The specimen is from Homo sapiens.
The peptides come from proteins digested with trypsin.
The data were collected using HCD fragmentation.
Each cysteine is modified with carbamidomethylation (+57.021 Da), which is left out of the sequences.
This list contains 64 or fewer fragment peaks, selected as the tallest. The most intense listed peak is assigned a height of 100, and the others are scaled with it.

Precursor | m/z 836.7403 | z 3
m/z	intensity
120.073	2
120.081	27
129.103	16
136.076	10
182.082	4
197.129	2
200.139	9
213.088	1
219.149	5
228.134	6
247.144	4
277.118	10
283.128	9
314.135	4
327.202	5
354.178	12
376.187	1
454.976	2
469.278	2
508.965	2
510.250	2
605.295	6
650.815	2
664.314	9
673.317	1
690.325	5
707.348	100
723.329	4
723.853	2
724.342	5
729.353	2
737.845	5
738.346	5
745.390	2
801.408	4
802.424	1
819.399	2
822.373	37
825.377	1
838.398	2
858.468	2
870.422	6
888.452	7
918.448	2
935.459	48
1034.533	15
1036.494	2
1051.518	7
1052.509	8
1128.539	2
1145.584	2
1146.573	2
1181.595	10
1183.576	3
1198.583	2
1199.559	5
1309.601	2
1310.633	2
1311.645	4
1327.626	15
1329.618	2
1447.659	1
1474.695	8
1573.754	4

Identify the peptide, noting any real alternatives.
KYPDTPVSYFEFVIDPNSFSR
Reliability: 0.99

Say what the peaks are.
y6 (707.348), y8 (935.459), y7 (822.373), imm(F) (120.081), b11 (1327.626), y9 (1034.533), y6^2 (354.178), y10 (1181.595), imm(Y) (136.076), int(FE) (277.118), b11^2 (664.314), b12 (1474.695), b9 (1051.518), b8 (888.452), b5 (605.295), b8-H2O (870.422), int(FV-CO) (219.149), y6-NH3 (690.325), b12^2 M+1 (738.346), b12^2 (737.845), b7 (801.408), int(FV) (247.144), b13 (1573.754), int(PDT) (314.135), b10 (1198.583), y11 (1310.633), int(PV) (197.129), y12^2 (729.353), y8-NH3 (918.448), b11-H2O (1309.601), int(EFV) (376.187), int(PD) (213.088)

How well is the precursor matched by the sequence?
Calculated m/z: 836.7409; error: -0.7 ppm.